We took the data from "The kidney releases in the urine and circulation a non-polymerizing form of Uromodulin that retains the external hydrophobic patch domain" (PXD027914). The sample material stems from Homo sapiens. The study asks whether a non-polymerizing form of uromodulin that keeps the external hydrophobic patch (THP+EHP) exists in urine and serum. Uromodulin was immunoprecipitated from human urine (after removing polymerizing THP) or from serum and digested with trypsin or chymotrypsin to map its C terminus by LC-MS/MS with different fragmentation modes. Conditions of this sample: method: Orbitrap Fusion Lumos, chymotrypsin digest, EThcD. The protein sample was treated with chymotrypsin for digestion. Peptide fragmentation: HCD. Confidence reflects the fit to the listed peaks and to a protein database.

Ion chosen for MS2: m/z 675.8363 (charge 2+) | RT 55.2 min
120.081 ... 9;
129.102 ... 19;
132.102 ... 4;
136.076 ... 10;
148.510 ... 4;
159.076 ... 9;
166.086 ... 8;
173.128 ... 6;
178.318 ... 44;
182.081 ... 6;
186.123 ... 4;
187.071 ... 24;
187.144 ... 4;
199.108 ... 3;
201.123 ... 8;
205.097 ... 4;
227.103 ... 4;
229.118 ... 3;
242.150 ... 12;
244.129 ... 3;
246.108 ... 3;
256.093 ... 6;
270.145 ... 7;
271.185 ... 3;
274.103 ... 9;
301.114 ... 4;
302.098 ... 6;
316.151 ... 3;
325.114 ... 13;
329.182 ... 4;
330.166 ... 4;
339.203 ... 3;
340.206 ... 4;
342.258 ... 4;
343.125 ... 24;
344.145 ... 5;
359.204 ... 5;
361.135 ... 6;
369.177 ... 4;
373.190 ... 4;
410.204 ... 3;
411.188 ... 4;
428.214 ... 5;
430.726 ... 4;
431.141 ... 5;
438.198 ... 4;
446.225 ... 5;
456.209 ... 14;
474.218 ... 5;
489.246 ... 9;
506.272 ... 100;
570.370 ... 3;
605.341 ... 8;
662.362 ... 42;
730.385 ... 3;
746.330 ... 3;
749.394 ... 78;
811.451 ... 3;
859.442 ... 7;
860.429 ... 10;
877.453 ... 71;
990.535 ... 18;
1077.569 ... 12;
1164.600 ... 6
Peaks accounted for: 166.086 (y1), 506.272 (y4), 605.341 (y5), 662.362 (y6), 749.394 (y7), 877.453 (y8), 990.535 (y9), 159.076 (b2), 246.108 (b3), 361.135 (b4), 474.218 (b5), 746.330 (b8), 489.246 (y4-NH3), 859.442 (y8-H2O), 860.429 (y8-NH3), 343.125 (b4-H2O), 456.209 (b5-H2O), 446.225 (a5), 201.123 (internal-N(deam)L-CO), 229.118 (internal-N(deam)L), 242.150 (internal-LQ), 244.129 (internal-SGV), 256.093 (internal-ASN(deam)-H2O), 274.103 (internal-ASN(deam)), 316.151 (internal-SN(deam)L), 329.182 (internal-LQS), 120.081 (imm(F))
Best candidate: SASN(deam)LQSGVPSRF (confidence 0.99)
PTMs: deamidation on N4
Chemical formula: C57H91N17O21
Calculated monoisotopic mass: 1349.6575 Da
Matched intensity: 65%
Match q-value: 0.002
Organism: Homo sapiens
Measured neutral mass: 1349.658 Da
Order not shown by the fragments: S1-A2, P10-R12